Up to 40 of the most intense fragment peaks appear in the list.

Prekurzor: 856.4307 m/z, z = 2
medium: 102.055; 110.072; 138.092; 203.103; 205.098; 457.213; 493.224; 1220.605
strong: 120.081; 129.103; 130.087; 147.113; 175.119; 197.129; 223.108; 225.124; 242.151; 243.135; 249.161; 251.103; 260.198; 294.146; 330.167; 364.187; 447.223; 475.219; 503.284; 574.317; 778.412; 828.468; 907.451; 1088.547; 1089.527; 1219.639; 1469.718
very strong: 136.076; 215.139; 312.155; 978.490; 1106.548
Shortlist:
  EISYIQAEGFAGGELK | 99%
Formula: C77H118N18O26
Error: +0.2 ppm
Intensity explained: 85%
Bonds covered: 11 of 15
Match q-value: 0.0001
Source protein: Glutamine--fructose-6-phosphate aminotransferase [isomerizing] (glmS, P0CI73)
Protein positions: 484-499
Order taken from the database: E1-I2, G9-F10, G12-E14
Assignments:
a1 102.055
imm F 120.081
y1-H2O 129.103
y1-NH3 130.087
imm Y 136.076
y1 147.113
internal GF 205.098
a2 215.139
internal SY-CO 223.108
b2-H2O 225.124
internal IQ 242.151
b2 243.135
internal SY 251.103
y2 260.198
b3-H2O 312.155
b3 330.167
internal ISY 364.187
b4-H2O 475.219
b4 493.224
y5 503.284
y6 574.317
y8 778.412
y9 907.451
y10 978.490
y11-H2O 1088.547
y11-NH3 1089.527
y11 1106.548
y12 1219.639
y14 1469.718

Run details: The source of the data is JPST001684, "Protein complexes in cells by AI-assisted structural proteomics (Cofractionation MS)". Derived from Bacillus subtilis subsp. subtilis str. 168. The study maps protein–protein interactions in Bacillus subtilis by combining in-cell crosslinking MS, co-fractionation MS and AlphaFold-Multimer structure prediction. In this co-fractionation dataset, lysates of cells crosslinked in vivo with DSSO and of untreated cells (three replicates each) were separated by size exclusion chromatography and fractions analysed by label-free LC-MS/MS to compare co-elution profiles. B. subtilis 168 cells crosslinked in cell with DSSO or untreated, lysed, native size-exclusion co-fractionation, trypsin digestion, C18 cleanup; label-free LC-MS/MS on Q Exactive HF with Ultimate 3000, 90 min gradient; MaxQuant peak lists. The sample: strain: 168. enzyme=trypsin.